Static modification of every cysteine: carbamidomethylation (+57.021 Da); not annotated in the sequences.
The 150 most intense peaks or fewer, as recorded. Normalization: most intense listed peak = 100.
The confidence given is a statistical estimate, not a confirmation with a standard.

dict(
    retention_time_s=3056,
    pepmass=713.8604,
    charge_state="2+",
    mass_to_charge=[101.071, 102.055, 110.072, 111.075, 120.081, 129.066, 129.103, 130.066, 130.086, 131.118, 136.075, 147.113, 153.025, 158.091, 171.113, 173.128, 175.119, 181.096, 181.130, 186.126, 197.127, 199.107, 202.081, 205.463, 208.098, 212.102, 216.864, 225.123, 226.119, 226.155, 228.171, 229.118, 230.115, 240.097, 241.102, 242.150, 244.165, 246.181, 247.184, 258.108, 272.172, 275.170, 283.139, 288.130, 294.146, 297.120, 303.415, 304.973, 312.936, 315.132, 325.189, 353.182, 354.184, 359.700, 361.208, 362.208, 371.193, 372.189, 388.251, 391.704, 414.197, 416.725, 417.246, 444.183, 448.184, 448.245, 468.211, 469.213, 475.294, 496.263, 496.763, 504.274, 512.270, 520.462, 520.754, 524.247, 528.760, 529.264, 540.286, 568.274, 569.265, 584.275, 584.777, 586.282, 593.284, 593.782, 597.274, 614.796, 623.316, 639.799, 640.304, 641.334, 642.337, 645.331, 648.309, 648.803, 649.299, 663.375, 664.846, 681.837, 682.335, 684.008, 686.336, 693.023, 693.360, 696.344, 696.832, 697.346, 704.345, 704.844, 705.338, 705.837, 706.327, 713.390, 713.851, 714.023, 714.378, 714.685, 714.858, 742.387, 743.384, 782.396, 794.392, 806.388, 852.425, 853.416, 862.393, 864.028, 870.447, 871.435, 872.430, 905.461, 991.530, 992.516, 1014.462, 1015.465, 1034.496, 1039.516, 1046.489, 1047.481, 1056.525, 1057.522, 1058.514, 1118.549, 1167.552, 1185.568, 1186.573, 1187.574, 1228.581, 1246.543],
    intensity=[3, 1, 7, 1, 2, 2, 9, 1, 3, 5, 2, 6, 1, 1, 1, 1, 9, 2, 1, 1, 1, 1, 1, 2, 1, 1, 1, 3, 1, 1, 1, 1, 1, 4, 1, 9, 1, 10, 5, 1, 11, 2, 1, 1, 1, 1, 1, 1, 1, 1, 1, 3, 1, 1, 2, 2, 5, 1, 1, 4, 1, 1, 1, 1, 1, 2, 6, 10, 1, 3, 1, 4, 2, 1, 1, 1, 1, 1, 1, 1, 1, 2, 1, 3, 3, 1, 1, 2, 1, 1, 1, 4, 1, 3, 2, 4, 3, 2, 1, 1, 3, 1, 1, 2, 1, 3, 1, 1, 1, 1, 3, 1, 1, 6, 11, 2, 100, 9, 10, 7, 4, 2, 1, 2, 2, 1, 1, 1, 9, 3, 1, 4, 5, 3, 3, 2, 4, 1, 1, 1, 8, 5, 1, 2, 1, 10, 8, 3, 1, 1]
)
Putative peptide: LQEWQTHSLER, 99%
Modifications: none
Molecular formula: C62H95N19O20
Calculated monoisotopic mass: 1425.7001 Da
Bond coverage: 8 of 10
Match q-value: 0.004
Neutral mass: 1425.706 Da
Assigned peaks:
- imm. Q, 101.071
- imm. E, 102.055
- imm. H, 110.072
- imm. H isotope, 111.075
- y1-NH3+, 158.091
- y1+, 175.119
- b2-NH3+, 225.123
- b2+, 242.150
- b3-H2O+, 353.182
- b3-H2O+ isotope, 354.184
- b3+, 371.193
- y3+, 417.246
- y4+, 504.274
- y8++, 528.760
- y8++ isotope, 529.264
- y9-H2O++, 584.275
- y9-H2O++ isotope, 584.777
- y9++, 593.284
- y9++ isotope, 593.782
- y5-H2O+, 623.316
- y5+, 641.334
- y5+ isotope, 642.337
- y10-H2O++, 648.309
- y10-NH3++, 648.803
- y10-NH3++ isotope, 649.299
- precursor-H2O++, 704.844
- precursor-NH3++, 705.338
- precursor-NH3++ isotope, 705.837
- y6+, 742.387
- y6+ isotope, 743.384
- y7-H2O+, 852.425
- y7-NH3+, 853.416
- y7+, 870.447
- y8+, 1056.525
- y8+ isotope, 1057.522
- y9-H2O+, 1167.552
- y9+, 1185.568
- y9+ isotope, 1186.573
- y9+ 2nd isotope, 1187.574

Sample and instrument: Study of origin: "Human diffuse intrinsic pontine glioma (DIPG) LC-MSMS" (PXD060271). Taxonomy: Homo sapiens. Recorded for this sample: material: cells; extract: anti-Flag immunoprecipitation. The protease here was trypsin. Measured on Q Exactive HF (HCD).